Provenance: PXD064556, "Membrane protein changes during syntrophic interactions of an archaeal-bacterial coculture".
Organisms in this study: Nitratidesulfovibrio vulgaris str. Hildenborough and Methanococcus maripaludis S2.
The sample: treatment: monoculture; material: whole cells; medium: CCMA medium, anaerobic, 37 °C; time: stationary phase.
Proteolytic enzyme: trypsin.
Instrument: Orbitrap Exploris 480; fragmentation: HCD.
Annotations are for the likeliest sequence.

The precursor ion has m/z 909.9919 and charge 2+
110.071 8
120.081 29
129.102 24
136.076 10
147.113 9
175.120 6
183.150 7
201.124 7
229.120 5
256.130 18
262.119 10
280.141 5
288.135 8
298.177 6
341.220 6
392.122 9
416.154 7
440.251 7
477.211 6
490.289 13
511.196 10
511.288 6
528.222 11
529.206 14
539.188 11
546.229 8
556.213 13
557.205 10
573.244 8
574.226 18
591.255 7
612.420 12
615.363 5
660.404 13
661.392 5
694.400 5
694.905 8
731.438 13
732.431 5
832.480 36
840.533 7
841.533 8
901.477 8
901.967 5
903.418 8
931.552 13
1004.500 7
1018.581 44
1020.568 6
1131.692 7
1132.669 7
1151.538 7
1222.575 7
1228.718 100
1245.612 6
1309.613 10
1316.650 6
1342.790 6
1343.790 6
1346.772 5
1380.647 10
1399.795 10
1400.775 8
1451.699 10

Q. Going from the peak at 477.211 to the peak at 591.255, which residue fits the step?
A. Taking the difference yields 114.044, in agreement with asparagine (N), residue mass 114.043.

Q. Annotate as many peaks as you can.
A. [(147.113, "y_1 +K"), (490.289, "y_4 +ETL"), (731.438, "y_7 +AGI"), (832.480, "y_8 +T"), (931.552, "y_9 +V"), (1018.581, "y_10 +S"), (1228.718, "y_12 +PI"), (1399.795, "y_14 +GN"), (477.211, "b_5"), (591.255, "b_6 +N"), (129.102, "y_1-H2O"), (288.135, "b_3-H2O"), (573.244, "b_6-H2O"), (574.226, "b_6-NH3"), (901.477, "parent-NH3(2+)"), (201.124, "IS internal"), (262.119, "FN internal"), (298.177, "PIS internal"), (120.081, "imm F")]

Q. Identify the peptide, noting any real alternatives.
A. GTFNGNPISVTAGIETLK (prob. 99%)

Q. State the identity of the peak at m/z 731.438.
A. Ion: y_7. m/z: 731.438. Corresponds to the last 7 residues (AGIETLK), charge 1+.

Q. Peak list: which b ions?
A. b5 and b6.